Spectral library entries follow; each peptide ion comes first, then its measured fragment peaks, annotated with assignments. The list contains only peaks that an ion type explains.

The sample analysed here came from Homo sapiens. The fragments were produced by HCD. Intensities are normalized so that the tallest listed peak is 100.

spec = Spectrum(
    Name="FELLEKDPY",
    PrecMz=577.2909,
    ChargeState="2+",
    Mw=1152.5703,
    mzs=[120.081, 136.076, 182.081, 199.180, 213.089, 227.175, 240.135, 243.134, 249.123, 258.144, 277.118, 279.134, 355.160, 356.218, 371.228, 373.173, 390.201, 394.161, 475.290, 484.315, 486.256, 503.286, 522.253, 651.294, 764.384, 857.448, 875.451, 877.467],
    intensities=[55, 3, 3, 6, 1, 7, 6, 6, 80, 2, 100, 46, 2, 3, 3, 9, 28, 13, 2, 9, 22, 2, 15, 23, 14, 3, 13, 27],
    annotation=["immonium F", "immonium Y", "y1", "internal LL-CO", "internal DP", "internal LL", "internal EK-H2O", "internal EL", "a2", "internal EK", "b2", "y2", "internal EKD-H2O", "internal ELL", "internal LEK", "internal EKD", "b3", "y3", "a4", "internal LLEK", "internal LEKD", "b4", "y4", "y5", "y6", "b7-H2O", "b7", "y7"]
)
ID confidence: confident, 99%

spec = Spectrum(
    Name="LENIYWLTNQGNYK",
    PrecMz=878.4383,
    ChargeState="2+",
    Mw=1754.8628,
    mzs=[129.102, 136.075, 147.113, 159.092, 215.138, 243.134, 244.092, 357.177, 424.220, 481.240, 633.324, 723.338, 824.382, 937.471, 1123.542, 1286.618],
    intensities=[10, 13, 9, 9, 19, 45, 17, 100, 11, 18, 11, 13, 67, 52, 81, 76],
    annotation=["y1-H2O", "immonium Y", "y1", "immonium W", "a2", "b2", "internal EN", "b3", "y3", "y4", "b5", "y6", "y7", "y8", "y9", "y10"]
)
ID confidence: confident, 99%

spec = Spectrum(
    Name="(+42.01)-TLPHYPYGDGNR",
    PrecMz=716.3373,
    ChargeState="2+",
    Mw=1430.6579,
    mzs=[110.071, 136.076, 175.119, 207.125, 235.119, 239.140, 273.134, 301.130, 346.184, 354.203, 398.182, 461.212, 463.265, 471.207, 491.263, 518.230, 539.741, 588.267, 626.331, 654.322, 681.294, 778.349, 924.380, 941.410, 1078.480, 1175.521],
    intensities=[8, 5, 8, 16, 67, 10, 2, 8, 34, 4, 9, 2, 4, 3, 26, 2, 12, 27, 7, 9, 4, 100, 2, 54, 16, 20],
    annotation=["immonium H", "immonium Y", "y1", "internal PH-CO", "internal PH", "b2-H2O", "internal HY-CO", "internal HY", "y3", "b3", "internal PHY", "y4", "a4", "y8(2+)", "b4", "y5", "y9(2+)", "y10(2+)", "a5", "b5", "y6", "y7", "y8-NH3", "y8", "y9", "y10"]
)
ID confidence: confident, 99%